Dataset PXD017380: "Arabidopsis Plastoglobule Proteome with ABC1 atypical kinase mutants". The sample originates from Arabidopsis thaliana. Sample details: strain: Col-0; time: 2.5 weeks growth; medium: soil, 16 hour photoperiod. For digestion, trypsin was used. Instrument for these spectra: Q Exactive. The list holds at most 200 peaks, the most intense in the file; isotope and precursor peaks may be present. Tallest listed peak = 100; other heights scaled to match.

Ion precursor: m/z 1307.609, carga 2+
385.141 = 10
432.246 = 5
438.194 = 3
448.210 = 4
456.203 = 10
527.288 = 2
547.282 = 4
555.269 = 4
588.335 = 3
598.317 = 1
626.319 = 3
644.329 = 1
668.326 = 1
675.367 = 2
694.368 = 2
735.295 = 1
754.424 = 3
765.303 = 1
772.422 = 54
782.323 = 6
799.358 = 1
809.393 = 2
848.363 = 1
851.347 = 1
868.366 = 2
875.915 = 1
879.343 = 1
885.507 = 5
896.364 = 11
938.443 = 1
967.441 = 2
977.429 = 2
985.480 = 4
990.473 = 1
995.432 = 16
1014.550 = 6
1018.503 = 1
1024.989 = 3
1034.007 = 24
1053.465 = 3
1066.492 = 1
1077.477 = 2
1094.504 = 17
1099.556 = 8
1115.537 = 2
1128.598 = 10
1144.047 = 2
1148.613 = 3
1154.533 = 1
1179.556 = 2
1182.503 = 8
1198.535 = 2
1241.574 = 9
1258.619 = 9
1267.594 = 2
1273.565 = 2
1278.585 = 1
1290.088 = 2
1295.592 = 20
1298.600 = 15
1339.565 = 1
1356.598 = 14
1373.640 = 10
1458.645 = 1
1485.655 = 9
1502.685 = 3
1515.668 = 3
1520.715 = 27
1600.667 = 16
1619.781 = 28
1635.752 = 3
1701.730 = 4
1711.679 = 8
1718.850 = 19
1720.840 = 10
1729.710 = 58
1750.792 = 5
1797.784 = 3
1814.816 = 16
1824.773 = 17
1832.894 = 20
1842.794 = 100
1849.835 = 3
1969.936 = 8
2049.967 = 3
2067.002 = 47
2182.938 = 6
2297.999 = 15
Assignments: b16 1842.794, b15 1729.710, y8 772.422, y19 2067.002, y15 1619.781, y14 1520.715, y19(2+) 1034.007, y17 1832.894, y16 1718.850, b10 1094.504, b16-18 1824.773, b9 995.432, b14 1600.667, b21 2297.999, p-18(2+) 1298.600, b12 1356.598, b8 896.364, y13 1373.640, y12 1258.619, b11 1241.574, b13 1485.655, y18 1969.936, b7 782.323, y10 1014.550, y9 885.507, y4 432.246, y18(2+) 985.480, y19-17 2049.967, y6 588.335, y7 675.367, b10-17 1077.477, y20(2+) 1115.537, a9 967.441, y21(2+) 1144.047, a8 868.366, PHNVVF internal 694.368, b9-18 977.429, b12-17 1339.565, b8-17 879.343, b7-17 765.303
Candidates, best first:
1. (fo)-NNAGYPHNVVFDEDEIPSGVDVAK, 0.80
2. anything else, 0.20
Measured neutral mass: 2613.203 Da